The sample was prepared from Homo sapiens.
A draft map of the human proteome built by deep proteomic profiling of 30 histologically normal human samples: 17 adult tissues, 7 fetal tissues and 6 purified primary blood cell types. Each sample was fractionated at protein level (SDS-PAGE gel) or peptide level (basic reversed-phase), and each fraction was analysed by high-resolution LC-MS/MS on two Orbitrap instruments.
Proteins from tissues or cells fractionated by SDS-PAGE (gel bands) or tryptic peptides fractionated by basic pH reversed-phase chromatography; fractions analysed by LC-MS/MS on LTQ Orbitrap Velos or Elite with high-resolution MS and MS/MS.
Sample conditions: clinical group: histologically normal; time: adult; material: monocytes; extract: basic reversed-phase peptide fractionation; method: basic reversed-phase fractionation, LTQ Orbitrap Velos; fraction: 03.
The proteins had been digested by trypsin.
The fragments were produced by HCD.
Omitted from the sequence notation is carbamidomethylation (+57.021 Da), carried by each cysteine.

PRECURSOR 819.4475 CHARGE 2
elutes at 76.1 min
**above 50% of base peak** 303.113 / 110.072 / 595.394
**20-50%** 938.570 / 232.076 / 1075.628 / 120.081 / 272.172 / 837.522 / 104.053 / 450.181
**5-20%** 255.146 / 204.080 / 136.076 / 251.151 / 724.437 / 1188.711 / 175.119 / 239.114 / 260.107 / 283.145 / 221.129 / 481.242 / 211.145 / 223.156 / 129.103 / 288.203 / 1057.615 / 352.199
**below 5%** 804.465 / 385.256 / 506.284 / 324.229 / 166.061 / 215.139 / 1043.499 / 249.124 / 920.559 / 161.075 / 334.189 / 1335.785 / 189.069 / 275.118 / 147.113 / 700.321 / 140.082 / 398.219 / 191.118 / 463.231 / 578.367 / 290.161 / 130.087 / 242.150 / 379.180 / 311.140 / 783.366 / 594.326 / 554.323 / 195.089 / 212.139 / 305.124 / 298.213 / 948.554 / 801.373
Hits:
1. [Carbamyl]-GMAFLHTLEPLIPR 99%
Molecular formula: C75H120N20O19S; Monoisotopic mass: 1636.8759 Da; Share of listed intensity explained: 85%; Bonds covered: 11 of 13; Protein: Scaffold protein ILK (ILK, Q13418); Stretches of unproven order: G1-M2, P10-L11
Peaks accounted for: b3 = 303.113 | imm H = 110.072 | y5 = 595.394 | y8 = 938.570 | b2 = 232.076 | y9 = 1075.628 | imm F = 120.081 | y2 = 272.172 | y7 = 837.522 | imm M = 104.053 | b4 = 450.181 | y2-NH3 = 255.146 | a2 = 204.080 | int(LH) = 251.151 | y6 = 724.437 | y10 = 1188.711 | y1 = 175.119 | int(HT) = 239.114 | int(HTLE) = 481.242 | int(PL) = 211.145 | int(LH-CO) = 223.156 | y9-H2O = 1057.615 | int(LHT) = 352.199 | y3 = 385.256 | int(PLI) = 324.229 | int(TL) = 215.139 | b9 = 1043.499 | y8-H2O = 920.559 | int(LHT-H2O) = 334.189 | y11 = 1335.785 | a3 = 275.118 | b6 = 700.321 | int(FLH) = 398.219 | y5-NH3 = 578.367 | b7-H2O = 783.366 | b7 = 801.373